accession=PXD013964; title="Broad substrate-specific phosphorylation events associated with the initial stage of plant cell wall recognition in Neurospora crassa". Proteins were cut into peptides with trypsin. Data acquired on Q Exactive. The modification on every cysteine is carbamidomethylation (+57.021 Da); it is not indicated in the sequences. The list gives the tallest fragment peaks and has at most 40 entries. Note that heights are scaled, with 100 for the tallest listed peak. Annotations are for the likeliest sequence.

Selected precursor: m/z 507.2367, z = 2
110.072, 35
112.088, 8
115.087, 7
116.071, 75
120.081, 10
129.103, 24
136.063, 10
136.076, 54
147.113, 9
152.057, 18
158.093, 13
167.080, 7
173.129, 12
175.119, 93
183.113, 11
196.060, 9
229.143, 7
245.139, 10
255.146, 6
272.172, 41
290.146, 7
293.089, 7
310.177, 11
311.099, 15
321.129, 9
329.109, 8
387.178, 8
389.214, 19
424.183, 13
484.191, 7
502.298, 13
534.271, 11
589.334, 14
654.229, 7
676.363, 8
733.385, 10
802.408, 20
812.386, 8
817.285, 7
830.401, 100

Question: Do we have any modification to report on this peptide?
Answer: Yes. Present: phosphorylation on S2.

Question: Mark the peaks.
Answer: 175.119 = y1 | 290.146 = y2 | 389.214 = y3 | 502.298 = y4 | 589.334 = y5 | 676.363 = y6 | 733.385 = y7 | 158.093 = y1-NH3 | 802.408 = y8-H3PO4 | 183.113 = b2-H3PO4 | 112.088 = Imm-R-NH3

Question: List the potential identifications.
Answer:
1. LS(ph)GSSLVDR (99%)